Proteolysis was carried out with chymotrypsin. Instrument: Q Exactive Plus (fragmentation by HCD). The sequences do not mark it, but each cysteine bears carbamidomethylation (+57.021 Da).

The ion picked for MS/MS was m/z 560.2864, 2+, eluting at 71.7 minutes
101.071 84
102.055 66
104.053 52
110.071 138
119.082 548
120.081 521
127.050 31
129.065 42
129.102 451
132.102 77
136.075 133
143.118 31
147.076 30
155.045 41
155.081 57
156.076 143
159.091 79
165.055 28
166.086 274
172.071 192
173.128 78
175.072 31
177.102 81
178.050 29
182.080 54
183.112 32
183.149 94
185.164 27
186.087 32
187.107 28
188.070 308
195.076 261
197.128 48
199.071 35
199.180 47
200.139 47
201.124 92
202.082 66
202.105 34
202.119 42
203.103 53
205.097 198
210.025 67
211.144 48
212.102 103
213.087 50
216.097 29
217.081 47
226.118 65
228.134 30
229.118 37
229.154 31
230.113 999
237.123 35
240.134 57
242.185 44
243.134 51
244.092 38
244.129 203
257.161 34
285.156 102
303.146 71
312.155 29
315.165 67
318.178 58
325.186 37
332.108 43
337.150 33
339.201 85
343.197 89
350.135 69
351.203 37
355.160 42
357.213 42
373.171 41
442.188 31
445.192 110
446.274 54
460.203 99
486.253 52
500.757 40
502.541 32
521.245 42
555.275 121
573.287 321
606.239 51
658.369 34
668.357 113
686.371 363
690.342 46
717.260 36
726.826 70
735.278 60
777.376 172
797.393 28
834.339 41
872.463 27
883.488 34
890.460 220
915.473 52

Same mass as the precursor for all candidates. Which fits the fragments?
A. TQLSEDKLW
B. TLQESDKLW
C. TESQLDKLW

TQLSEDKLW, option A.

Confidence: 99%
Peak labels: 205.097 y1; 318.178 y2; 446.274 y3; 690.342 y5; 777.376 y6; 890.460 y7; 230.113 b2; 343.197 b3; 915.473 b8; 500.757 y8-H2O++; 212.102 b2-H2O; 213.087 b2-NH3; 325.186 b3-H2O; 202.119 a2; 332.108 SED internal; 355.160 EDK-H2O internal; 357.213 DKL internal; 373.171 EDK internal; 445.192 LSED internal; 460.203 SEDK internal; 486.253 EDKL internal; 101.071 immonium Q; 102.055 immonium E; 159.091 immonium W